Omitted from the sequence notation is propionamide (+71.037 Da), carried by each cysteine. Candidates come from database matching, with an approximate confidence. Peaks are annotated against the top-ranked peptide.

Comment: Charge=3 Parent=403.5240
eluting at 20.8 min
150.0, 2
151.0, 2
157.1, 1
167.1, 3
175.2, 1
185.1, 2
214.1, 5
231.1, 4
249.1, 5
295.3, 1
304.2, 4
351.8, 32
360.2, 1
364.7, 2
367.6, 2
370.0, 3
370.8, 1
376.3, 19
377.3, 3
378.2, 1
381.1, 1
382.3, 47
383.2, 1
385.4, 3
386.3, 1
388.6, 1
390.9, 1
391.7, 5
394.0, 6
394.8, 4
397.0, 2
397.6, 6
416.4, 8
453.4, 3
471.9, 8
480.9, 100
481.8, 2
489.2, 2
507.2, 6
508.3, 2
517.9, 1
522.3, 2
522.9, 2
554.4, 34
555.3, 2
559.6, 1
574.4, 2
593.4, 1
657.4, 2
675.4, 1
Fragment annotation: 231.1 [b2-H2O]; 249.1 [b2]; 304.2 [y2]; 351.8 [y5^2+]; 453.4 [b7^2+]; 471.9 [y7-H2O^2+]; 480.9 [y7^2+]; 507.2 [b4]; 508.3 [b4 13C]; 554.4 [y8^2+]
Match: TM(+15.99)EELREER (99%)
Modified residues: oxidation on M2
Formula: C47H81N15O20S
Share of listed intensity explained: 56%
Cleavages seen: 4 of 8
Taxon: Clostridioides difficile
Neutral mass: 1207.550 Da
Stretches of unproven order: L5-E7, E8-R9

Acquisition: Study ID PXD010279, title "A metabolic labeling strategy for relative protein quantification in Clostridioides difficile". The sample was taken from Clostridioides difficile 630. Cytosolic protein from sonicated cells, 14N sample mixed 1:1 with 15N heavy standard, SDS-PAGE with 10 gel slices, in-gel trypsin digestion, iRT peptides; nanoLC C18 80 min gradient, LTQ Orbitrap Velos Pro, top-20 DDA. Conditions of this sample: strain: 630Δerm; material: cells; extract: cytosolic protein fraction; medium: brain heart infusion (BHI) complex medium; time: late exponential phase; internal standard: 15N-labelled cells grown on 15N-CDCM. The protein sample was treated with trypsin for digestion. The instrument was LTQ Orbitrap Velos, and the fragmentation method was CID. Fragment m/z values are accurate only to about 0.5.